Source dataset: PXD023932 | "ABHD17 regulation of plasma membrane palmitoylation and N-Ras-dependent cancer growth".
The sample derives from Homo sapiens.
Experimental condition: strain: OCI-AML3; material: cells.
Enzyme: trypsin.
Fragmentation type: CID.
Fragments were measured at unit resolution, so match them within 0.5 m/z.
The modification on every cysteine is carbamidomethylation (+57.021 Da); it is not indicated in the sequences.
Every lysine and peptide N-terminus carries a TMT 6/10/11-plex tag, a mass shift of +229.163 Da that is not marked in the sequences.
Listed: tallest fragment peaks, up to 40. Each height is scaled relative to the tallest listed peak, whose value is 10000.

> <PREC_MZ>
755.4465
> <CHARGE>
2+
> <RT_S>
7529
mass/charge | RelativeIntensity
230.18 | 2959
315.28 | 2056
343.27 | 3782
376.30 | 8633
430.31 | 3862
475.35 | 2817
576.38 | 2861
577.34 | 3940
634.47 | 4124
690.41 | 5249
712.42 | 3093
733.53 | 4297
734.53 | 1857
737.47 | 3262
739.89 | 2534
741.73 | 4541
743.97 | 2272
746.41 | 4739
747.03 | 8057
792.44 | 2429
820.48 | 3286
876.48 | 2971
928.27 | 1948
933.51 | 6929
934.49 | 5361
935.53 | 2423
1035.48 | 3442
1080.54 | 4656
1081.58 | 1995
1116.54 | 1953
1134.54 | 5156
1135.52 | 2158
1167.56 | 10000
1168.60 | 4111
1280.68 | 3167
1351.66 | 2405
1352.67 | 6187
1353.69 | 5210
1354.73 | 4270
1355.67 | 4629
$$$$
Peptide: LSFGWNTVK
How sure: almost certain, 99%
Other possibilities: nothing close
Calculated monoisotopic mass: 1508.8757 Da
Bonds covered: 8 of 8
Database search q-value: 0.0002
From protein: Palmitoyltransferase ZDHHC6 (ZDHHC6, Q9H6R6)
Location: 174-182
Fragment matches: 315.28 a1; 343.27 b1; 376.30 y1; 430.31 b2; 475.35 y2; 576.38 y3; 577.34 b3; 634.47 b4; 690.41 y4; 746.41 p-H2O^2; 792.44 a5; 820.48 b5; 876.48 y5; 933.51 y6; 1035.48 b7; 1080.54 y7; 1081.58 y7 iso1; 1116.54 b8-H2O; 1134.54 b8; 1135.52 b8 iso1; 1167.56 y8; 1168.60 y8 iso1